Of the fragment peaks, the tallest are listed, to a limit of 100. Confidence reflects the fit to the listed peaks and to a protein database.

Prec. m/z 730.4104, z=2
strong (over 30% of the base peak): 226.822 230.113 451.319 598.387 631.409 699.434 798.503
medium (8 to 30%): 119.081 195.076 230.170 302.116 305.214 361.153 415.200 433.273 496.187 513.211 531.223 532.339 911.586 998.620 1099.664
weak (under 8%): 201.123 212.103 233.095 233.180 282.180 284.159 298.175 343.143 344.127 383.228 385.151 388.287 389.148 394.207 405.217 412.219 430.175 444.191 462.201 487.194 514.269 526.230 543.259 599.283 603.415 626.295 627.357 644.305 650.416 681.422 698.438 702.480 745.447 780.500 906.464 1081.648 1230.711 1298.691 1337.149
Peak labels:
internal SI 201.12
b2-H2O 212.10
b2 230.11
internal MT 233.10
cleaved tag 305.21
b3-H2O 343.14
b3-NH3 344.13
b3 361.15
b4-H2O 444.19
y1 451.32
b4 462.20
b5-H2O 531.22
y2 598.39
b6-H2O 644.31
y3-H2O 681.42
y3 699.43
y4-H2O 780.50
y4 798.50
y5 911.59
y6 998.62
y7-H2O 1081.65
y7 1099.66
y8 1230.71
Putative peptide: TQMTSIVTFK[TMTpro] [99%]
Modifications: a TMTpro tag on K10
Chemical formula: C59[13C]7H111N13[15N]2O19S
Calculated mass: 1458.8077 Da
Mass error: -1.0 ppm
Explained intensity: 66%
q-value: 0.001
Source protein: FecR protein domain-containing protein (Bd2642, Q6MJX4)
Residues: 146-155
Order not shown by the fragments: T1-Q2

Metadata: The proteins had been digested by trypsin. Spectrometer: Orbitrap Fusion Lumos.